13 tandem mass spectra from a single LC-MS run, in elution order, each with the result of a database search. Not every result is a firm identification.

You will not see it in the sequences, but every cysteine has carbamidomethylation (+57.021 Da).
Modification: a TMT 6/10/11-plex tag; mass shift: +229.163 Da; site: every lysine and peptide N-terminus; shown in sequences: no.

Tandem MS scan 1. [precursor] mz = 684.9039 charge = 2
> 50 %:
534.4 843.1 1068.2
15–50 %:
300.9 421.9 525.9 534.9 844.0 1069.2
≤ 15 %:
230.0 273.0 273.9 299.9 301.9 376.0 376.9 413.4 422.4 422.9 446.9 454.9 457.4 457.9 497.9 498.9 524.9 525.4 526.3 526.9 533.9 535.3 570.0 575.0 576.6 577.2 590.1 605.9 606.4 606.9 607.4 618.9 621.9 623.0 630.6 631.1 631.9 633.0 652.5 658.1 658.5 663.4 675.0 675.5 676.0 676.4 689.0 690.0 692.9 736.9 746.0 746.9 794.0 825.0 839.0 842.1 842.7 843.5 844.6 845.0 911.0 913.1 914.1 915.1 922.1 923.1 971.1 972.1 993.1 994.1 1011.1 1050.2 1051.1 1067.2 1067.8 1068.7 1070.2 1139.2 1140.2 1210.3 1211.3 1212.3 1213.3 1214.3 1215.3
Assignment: APGAPGGGQAK [probable]
Protein's organism: Homo sapiens
What each peak is:
1068.2 y10
843.1 y7
534.4 y10++
525.9 b4
421.9 y7++
300.9 b1
497.9 a4
446.9 y2
273.0 a1
376.0 y1
914.1 y8
993.1 b10
746.0 y6
454.9 b3
971.1 y9
922.1 b9
631.9 y4
457.4 y8++
994.1 b10 iso1
575.0 y3
689.0 y5
915.1 y8 iso1
923.1 b9 iso1
376.9 y1 iso1
972.1 y9 iso1
633.0 y4 iso1
690.0 y5 iso1
746.9 y6 iso1

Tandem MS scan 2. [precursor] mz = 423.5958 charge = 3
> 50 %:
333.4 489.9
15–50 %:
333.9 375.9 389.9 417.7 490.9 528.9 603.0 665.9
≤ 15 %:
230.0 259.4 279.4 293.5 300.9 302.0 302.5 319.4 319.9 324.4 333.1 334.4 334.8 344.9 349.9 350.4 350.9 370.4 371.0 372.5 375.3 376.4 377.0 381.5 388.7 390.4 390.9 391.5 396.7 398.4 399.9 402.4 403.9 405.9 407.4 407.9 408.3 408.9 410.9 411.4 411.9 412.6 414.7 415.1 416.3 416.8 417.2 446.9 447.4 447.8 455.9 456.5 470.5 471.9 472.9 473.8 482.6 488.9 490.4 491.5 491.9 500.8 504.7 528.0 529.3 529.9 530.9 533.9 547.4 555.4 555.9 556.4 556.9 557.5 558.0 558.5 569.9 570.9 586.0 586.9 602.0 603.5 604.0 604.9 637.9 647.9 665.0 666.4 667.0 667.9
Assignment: AVEHINK [outside chance]
What each peak is:
489.9 y2
333.4 b4++
665.9 b4
528.9 b3
603.0 y3
389.9 b5++
375.9 y1
447.4 b6++

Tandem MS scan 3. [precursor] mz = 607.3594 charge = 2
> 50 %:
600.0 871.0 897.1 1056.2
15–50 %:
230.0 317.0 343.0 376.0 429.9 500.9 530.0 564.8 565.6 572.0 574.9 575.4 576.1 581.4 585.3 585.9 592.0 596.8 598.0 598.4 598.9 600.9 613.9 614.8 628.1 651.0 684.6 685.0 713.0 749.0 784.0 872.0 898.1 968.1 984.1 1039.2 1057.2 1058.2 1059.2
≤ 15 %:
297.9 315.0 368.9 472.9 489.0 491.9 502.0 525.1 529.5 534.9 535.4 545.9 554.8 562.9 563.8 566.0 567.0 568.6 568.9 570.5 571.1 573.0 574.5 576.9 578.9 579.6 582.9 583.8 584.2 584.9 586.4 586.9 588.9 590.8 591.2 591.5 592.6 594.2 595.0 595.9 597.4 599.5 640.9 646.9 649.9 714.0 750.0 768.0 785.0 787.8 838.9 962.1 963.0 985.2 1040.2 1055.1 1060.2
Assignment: LSAVPAEAAR [secure]
Protein's organism: Homo sapiens
What each peak is:
871.0 y9
600.0 b4
897.1 b7
598.0 prec-H2O++
500.9 b3
613.9 y6
872.0 y9 iso1
600.9 b4 iso1
317.0 y3
784.0 y8
1039.2 b9
713.0 y7
343.0 b1
614.8 y6 iso1
429.9 b2
898.1 b7 iso1
968.1 b8
572.0 a4
502.0 b3 iso1
315.0 a1
768.0 b6
1040.2 b9 iso1
785.0 y8 iso1
472.9 a3
714.0 y7 iso1

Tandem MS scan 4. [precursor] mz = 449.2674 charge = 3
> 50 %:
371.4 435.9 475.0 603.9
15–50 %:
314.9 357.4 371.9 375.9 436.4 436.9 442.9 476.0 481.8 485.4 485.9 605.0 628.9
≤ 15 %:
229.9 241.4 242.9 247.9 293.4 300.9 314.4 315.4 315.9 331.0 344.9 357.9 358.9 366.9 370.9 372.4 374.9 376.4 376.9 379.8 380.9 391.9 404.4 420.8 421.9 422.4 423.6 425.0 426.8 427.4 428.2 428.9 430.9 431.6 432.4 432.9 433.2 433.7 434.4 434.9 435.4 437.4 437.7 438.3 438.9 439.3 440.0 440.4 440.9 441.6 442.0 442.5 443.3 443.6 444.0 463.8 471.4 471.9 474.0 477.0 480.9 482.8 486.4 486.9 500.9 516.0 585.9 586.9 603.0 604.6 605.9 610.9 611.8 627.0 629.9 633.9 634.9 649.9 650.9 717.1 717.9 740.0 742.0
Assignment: DHFLEVK [probable]
Protein's organism: Homo sapiens
What each peak is:
435.9 b5++
603.9 y3
475.0 y2
371.4 b4++
481.8 b2
375.9 y1
628.9 b3
314.9 b3++
485.4 b6++
442.9 prec-H2O+++
476.0 y2 iso1
717.1 y4
482.8 b2 iso1
357.9 y1-H2O
629.9 b3 iso1
432.9 y5++
742.0 b4
717.9 y4 iso1
344.9 b1

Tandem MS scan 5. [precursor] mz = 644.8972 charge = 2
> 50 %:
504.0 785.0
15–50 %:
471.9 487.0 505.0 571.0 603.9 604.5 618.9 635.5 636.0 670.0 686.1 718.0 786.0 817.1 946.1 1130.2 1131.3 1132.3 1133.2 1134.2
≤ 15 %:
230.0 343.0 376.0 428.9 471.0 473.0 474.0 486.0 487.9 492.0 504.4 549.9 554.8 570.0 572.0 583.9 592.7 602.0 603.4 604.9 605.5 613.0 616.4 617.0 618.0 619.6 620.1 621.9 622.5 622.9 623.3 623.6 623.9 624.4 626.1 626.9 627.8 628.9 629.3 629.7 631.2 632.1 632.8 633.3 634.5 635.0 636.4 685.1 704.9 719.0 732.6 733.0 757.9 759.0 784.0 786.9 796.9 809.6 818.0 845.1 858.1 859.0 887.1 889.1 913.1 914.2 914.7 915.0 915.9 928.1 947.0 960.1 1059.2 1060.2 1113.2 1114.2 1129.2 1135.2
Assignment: LEVVDQK [probable]
Protein's organism: Homo sapiens
What each peak is:
785.0 b5
504.0 y2
786.0 b5 iso1
817.1 y5
471.9 b2
946.1 y6
571.0 b3
718.0 y4
635.5 prec-H2O++
670.0 b4
487.0 y2-NH3
618.9 y3
818.0 y5 iso1
376.0 y1
343.0 b1
473.0 b2 iso1
913.1 b6
947.0 y6 iso1
719.0 y4 iso1
486.0 y2-H2O
572.0 b3 iso1
928.1 y6-H2O
487.9 y2-NH3 iso1
602.0 y3-NH3

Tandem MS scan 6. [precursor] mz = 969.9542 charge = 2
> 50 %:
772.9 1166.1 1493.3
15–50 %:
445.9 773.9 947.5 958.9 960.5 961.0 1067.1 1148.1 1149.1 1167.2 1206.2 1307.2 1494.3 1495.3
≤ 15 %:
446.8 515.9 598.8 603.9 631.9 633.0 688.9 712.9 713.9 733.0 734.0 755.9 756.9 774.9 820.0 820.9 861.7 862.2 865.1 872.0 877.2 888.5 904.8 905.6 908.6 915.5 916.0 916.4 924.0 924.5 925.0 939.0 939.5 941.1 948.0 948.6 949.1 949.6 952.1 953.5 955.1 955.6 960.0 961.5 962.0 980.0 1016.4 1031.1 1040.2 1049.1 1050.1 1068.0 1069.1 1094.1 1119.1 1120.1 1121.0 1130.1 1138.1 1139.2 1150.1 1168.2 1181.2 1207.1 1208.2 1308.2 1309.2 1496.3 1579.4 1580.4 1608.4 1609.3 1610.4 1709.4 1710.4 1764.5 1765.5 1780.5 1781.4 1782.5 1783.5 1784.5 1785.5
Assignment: TDWTSCSVPCGVGQR [secure]
Protein's organism: Homo sapiens
What each peak is:
772.9 y7
1166.1 b8
1493.3 y13
1494.3 y13 iso1
773.9 y7 iso1
445.9 b2
1148.1 b8-H2O
1167.2 b8 iso1
1067.1 b7
960.5 prec-H2O++
1206.2 y11
1149.1 b8-H2O iso1
1307.2 y12
1207.1 y11 iso1
872.0 y8
1068.0 b7 iso1
733.0 b4
952.1 a6
631.9 b3
1119.1 y10
1308.2 y12 iso1
1049.1 b7-H2O
446.8 b2 iso1
1608.4 y14
1120.1 y10 iso1
1609.3 y14 iso1
820.0 b5
1580.4 b12 iso1
1050.1 b7-H2O iso1
1579.4 b12
1764.5 b14
820.9 b5 iso1
515.9 y5
633.0 b3 iso1
734.0 b4 iso1
980.0 b6
1765.5 b14 iso1
941.1 y9-H2O

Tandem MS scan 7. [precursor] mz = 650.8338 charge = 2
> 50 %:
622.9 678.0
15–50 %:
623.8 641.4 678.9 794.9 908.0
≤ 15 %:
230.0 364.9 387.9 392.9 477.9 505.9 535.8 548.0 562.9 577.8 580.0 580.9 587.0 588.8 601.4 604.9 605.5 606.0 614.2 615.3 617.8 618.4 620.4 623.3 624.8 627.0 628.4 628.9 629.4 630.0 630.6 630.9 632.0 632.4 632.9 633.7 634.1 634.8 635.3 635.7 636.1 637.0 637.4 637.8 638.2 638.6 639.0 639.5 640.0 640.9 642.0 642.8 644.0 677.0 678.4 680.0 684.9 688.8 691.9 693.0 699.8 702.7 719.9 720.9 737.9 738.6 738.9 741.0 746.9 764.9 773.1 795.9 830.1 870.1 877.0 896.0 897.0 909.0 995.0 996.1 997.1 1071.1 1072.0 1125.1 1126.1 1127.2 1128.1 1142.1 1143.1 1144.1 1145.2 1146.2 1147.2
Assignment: YIGDSMVMR [probable]
Protein's organism: Homo sapiens
What each peak is:
622.9 y5
678.0 b4
641.4 prec-H2O++
908.0 y8
794.9 y7
995.0 b7
896.0 b6
1126.1 b8
392.9 b1
505.9 b2
909.0 y8 iso1
996.1 b7 iso1
897.0 b6 iso1
719.9 y6-H2O
764.9 b5
737.9 y6
562.9 b3
795.9 y7 iso1
1127.2 b8 iso1
364.9 a1
477.9 a2
535.8 y4
604.9 y5-H2O

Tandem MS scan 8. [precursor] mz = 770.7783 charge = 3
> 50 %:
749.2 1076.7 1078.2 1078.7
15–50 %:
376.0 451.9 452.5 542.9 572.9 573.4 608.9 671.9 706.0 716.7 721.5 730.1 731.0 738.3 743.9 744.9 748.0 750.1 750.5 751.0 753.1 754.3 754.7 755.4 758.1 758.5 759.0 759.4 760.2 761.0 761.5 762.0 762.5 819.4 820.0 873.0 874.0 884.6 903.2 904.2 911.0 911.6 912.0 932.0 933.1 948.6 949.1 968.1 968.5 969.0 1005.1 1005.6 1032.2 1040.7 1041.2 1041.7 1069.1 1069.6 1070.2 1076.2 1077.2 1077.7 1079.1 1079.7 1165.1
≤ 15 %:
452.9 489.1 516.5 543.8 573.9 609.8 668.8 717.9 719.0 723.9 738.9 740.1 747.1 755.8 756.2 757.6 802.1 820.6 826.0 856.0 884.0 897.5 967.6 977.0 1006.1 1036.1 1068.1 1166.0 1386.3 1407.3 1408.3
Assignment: ALEESNYELEGKIK [probable]
Protein's organism: Homo sapiens
What each peak is:
873.0 b6
759.0 b5
903.2 y4
874.0 b6 iso1
376.0 y1
904.2 y4 iso1
1032.2 y5
1165.1 b8
820.0 y10++
542.9 b3
671.9 b4
1166.0 b8 iso1
1407.3 b10
1408.3 b10 iso1
489.1 y2
1036.1 b7

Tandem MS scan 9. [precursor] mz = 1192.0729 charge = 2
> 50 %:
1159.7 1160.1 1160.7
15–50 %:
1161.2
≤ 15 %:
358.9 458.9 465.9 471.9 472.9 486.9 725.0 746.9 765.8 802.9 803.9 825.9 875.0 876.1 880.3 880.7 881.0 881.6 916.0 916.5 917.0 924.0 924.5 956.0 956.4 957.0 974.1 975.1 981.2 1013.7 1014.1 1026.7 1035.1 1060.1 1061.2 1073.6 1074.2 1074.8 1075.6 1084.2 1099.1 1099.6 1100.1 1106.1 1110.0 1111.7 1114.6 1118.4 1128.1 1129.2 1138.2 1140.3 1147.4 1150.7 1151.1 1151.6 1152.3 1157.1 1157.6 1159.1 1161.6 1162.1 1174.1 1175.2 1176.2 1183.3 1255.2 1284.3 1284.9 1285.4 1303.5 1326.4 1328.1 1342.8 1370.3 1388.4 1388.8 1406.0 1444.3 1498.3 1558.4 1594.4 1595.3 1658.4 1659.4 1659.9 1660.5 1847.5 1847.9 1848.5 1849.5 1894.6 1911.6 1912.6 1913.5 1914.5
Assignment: no reliable match

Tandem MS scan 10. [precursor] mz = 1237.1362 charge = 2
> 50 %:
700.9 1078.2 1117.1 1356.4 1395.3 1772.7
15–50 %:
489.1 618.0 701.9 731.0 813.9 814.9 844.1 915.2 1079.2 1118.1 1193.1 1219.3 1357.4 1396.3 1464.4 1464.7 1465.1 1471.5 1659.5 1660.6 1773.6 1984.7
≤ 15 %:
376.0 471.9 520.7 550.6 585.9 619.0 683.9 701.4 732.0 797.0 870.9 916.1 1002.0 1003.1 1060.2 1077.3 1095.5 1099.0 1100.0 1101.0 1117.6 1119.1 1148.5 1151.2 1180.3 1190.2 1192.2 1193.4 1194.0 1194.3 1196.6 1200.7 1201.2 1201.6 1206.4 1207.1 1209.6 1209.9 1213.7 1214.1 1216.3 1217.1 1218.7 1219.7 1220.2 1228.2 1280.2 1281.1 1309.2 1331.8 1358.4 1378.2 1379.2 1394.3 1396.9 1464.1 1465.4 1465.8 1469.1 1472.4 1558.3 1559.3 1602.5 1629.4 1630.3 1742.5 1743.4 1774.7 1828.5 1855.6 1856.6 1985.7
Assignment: GNANDIGMDYDYALLELK [secure]
Protein's organism: Homo sapiens
What each peak is:
700.9 b5
1078.2 y7
1117.1 b9
1356.4 y9
1395.3 b11
1772.7 y13
1773.6 y13 iso1
1357.4 y9 iso1
1079.2 y7 iso1
1659.5 y12
1396.3 b11 iso1
813.9 b6
1660.6 y12 iso1
1984.7 b16 or y15-NH3
731.0 y4
618.0 y3
489.1 y2
1471.5 y10
844.1 y5
814.9 b6 iso1
915.2 y6
1743.4 b14 iso1
1629.4 b13
1742.5 b14
1100.0 b9-NH3
1002.0 b8
585.9 b4
1855.6 b15
1856.6 b15 iso1
1193.4 y8
376.0 y1
1472.4 y10 iso1
1602.5 y11
1558.3 b12
1280.2 b10
1281.1 b10 iso1
1378.2 b11-NH3
1559.3 b12 iso1
1379.2 b11-NH3 iso1
1101.0 b9-NH3 iso1
732.0 y4 iso1
1630.3 b13 iso1
797.0 b6-NH3
916.1 y6 iso1
683.9 b5-NH3
1003.1 b8 iso1
1060.2 y7-H2O
619.0 y3 iso1

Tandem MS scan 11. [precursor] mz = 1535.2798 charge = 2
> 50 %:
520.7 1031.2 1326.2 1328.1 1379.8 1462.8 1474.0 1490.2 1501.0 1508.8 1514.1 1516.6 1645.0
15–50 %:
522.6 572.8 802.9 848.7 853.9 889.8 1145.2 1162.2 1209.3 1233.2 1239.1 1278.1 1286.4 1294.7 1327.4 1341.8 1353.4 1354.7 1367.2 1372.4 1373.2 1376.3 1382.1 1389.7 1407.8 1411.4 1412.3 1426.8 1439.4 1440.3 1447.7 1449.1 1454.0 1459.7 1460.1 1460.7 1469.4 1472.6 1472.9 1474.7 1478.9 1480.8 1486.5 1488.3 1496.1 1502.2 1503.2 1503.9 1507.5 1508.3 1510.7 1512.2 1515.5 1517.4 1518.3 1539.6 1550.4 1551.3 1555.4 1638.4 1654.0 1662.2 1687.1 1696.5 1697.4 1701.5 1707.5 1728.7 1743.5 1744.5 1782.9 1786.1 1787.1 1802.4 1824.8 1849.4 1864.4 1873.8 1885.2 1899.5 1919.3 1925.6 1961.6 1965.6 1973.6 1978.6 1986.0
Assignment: unassigned

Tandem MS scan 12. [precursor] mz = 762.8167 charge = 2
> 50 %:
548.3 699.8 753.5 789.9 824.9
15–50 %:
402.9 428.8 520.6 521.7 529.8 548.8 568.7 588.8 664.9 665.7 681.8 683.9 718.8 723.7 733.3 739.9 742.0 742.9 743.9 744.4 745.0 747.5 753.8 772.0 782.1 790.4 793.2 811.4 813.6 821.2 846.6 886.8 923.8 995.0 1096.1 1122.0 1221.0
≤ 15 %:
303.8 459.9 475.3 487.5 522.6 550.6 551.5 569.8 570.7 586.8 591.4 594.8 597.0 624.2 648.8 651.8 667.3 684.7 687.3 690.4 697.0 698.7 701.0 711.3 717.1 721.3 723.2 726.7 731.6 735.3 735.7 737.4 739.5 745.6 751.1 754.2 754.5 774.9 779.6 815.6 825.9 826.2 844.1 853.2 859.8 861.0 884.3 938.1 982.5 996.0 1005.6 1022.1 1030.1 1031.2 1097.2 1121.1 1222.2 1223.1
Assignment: no reliable match

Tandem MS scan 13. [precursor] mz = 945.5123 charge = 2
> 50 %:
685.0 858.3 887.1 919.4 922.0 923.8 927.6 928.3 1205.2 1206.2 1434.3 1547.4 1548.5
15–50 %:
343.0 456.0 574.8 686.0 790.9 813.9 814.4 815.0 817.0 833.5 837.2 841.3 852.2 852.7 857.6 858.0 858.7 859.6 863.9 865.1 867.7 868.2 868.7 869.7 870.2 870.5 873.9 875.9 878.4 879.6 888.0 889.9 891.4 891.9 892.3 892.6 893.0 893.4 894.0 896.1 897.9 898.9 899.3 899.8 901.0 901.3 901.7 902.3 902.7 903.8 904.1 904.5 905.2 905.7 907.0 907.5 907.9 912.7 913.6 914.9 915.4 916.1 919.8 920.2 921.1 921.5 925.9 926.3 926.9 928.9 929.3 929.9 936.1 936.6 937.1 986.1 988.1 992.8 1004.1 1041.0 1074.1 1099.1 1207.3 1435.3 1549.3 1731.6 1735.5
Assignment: IIGGDMAVLSEAELSR [probable]
Protein's organism: Homo sapiens
What each peak is:
685.0 b5
1205.2 y11
1206.2 y11 iso1
887.1 b7
1434.3 y14
1547.4 y15
1548.5 y15 iso1
888.0 b7 iso1
686.0 b5 iso1
986.1 b8
936.6 prec-H2O++
343.0 b1
1074.1 y10
1435.3 y14 iso1
574.8 y5
904.1 y8
456.0 b2

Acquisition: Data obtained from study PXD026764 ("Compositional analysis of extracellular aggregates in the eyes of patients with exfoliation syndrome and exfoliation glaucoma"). The sample was taken from Homo sapiens. Lens capsule and aqueous humor from cataract surgery patients with exfoliation syndrome or exfoliation glaucoma were compared with cataract controls using TMT proteomics. The aim was to define the composition of exfoliation material and find biomarkers. Capsules decellularized, lysed in SDS, S-trap trypsin digestion, TMT 11-plex labeling, pH 9 reversed-phase step elution by ACN percentage, then low-pH C18 nanoLC on Orbitrap Fusion with MS3 reporter detection. Recorded for this sample: material: lens capsule; fraction: 23% acetonitrile elution step. The proteins underwent trypsin digestion. Recorded with CID fragmentation (instrument: Orbitrap Fusion). Low-resolution MS/MS; allow 0.5 m/z on fragment masses.